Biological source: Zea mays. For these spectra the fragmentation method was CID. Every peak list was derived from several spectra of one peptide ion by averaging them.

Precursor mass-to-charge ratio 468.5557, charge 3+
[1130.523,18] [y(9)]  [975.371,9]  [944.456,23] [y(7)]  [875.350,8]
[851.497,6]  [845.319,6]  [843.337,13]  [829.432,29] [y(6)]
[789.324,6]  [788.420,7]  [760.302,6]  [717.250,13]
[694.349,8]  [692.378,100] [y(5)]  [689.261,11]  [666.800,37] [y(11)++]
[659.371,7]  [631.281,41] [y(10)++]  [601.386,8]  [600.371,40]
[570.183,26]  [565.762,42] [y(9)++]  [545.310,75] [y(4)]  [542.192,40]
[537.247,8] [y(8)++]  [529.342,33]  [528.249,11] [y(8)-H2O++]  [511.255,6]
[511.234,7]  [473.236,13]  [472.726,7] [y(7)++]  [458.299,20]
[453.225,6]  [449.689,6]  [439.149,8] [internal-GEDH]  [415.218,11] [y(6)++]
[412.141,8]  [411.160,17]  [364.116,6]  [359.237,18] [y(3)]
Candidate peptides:
1. AAMGEDHFWAIR: 99%
Calculated mass: 1402.6452 Da | Residues whose order the peaks leave open: A10-R12